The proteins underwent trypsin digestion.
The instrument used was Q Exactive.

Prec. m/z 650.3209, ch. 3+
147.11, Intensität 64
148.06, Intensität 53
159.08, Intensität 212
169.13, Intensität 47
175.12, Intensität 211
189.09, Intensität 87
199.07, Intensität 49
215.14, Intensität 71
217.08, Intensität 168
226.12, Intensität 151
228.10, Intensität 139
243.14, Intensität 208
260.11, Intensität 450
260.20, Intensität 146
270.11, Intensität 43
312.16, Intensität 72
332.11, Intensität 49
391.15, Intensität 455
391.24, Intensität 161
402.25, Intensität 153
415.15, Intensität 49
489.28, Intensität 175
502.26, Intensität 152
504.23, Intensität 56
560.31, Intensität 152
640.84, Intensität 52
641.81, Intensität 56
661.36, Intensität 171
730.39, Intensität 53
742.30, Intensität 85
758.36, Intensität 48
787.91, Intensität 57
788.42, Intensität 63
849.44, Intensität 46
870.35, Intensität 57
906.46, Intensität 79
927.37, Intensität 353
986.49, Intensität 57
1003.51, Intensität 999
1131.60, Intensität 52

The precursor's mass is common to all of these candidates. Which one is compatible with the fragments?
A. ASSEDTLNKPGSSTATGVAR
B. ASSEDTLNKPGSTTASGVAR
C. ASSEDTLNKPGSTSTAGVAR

B; ASSEDTLNKPGSTTASGVAR. b and y ions matched in the spectrum: 10 for A, 13 for B and 11 for C.

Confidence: confident
Fragment matches: b2 at 159.08 | y1 at 175.12 | internal ST at 189.09 | internal SE-H2O at 199.07 | internal TL at 215.14 | internal SE at 217.08 | b3-H2O at 228.10 | internal NK at 243.14 | internal SED at 332.11 | y4 at 402.25 | y5 at 489.28 | y11++ at 502.26 | y6 at 560.31 | y7 at 661.36 | y15++ at 730.39 | y16++ at 787.91 | y9 at 849.44 | y10 at 906.46 | y11-NH3 at 986.49 | y11 at 1003.51 | y12 at 1131.60